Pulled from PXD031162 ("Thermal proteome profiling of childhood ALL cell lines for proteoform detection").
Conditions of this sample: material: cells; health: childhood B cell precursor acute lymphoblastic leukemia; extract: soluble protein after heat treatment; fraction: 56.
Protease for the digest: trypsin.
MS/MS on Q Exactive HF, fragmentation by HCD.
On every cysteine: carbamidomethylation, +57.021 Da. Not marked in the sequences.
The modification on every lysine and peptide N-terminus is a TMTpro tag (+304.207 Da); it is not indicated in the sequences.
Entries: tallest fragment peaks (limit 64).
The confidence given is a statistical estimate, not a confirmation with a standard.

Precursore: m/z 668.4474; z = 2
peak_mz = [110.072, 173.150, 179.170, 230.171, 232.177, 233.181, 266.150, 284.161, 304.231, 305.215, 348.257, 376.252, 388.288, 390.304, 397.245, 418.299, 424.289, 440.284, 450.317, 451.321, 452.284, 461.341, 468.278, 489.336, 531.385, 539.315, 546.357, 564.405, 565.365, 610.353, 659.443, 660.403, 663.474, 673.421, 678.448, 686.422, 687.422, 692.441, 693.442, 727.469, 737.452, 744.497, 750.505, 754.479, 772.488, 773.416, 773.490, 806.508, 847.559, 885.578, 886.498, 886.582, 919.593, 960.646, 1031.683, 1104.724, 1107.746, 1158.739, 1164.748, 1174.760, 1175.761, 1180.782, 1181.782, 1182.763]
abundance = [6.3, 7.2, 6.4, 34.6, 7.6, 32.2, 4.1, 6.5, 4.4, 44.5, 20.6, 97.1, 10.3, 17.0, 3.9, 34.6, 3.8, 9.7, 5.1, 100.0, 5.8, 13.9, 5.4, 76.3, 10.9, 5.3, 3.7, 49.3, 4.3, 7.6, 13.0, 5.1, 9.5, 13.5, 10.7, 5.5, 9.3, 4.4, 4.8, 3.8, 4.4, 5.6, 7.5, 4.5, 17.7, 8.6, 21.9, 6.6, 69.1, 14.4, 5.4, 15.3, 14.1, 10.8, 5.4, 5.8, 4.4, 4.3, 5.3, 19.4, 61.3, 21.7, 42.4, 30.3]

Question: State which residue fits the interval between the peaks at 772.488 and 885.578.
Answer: Observed 113.090, residue mass 113.084, matched to leucine or isoleucine (L/I).

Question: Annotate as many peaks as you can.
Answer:
y1+ 451.321
y2+ 564.405
y3+ 663.474
y4+ 750.505
y5+ 847.559
y6+ 960.646
b1+ 376.252
b2+ 489.336
b4+ 673.421
b5+ 772.488
b6+ 885.578
b5-H2O+ 754.479
a1+ 348.257
a2+ 461.341
a5+ 744.497
p-H2O++ 659.443
internal PSV-H2O 266.150
internal PSV 284.161
internal LPSV 397.245
whole tag 305.215
b6+ isotope 886.582

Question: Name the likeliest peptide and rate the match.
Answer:
1. ALPSVIK (99%)

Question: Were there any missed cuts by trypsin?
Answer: There are none.

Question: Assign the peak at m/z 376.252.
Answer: The ion b1+ gives the peak at m/z 376.252; it corresponds to the first residue (A), charge 1+.